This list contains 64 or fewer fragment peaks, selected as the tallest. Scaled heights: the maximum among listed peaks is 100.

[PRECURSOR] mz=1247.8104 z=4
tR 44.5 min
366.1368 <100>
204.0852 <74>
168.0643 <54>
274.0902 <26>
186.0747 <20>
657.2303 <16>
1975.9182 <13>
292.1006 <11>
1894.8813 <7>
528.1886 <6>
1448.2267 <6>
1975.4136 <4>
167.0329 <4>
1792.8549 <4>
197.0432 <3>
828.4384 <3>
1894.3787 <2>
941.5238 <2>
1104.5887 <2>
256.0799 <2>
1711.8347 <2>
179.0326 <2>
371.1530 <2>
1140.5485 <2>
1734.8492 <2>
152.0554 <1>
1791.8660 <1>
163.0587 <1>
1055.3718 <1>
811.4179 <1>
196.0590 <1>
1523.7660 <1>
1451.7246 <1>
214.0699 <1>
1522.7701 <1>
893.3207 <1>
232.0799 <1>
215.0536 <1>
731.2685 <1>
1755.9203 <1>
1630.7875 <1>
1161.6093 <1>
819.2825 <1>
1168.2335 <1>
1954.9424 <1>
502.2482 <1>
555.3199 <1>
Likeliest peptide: SDSVILNVLYGPDAPTISPLNTSYR with an N-glycan of about 2296 Da, composition not settled (0.90)
Measured neutral mass: 4987.212 Da
Matched peaks:
ox HexHexNAc: 366.14
ox HexNAc: 204.09
ox HexNAc-2H2O: 168.06
ox HexNAc-H2O: 186.07
ox Hex2HexNAc: 528.19
Y1^2: 1448.23
Y5^2: 1792.85
b8: 828.44
b9: 941.52
b10: 1104.59
b4-H2O: 371.15
b8-NH3: 811.42
b15-H2O: 1523.77
b17: 1755.92
Y3^2: 1630.79
b11: 1161.61
b5: 502.25

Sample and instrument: Proteins were subjected to digestion with trypsin. Fragmentation used: HCD.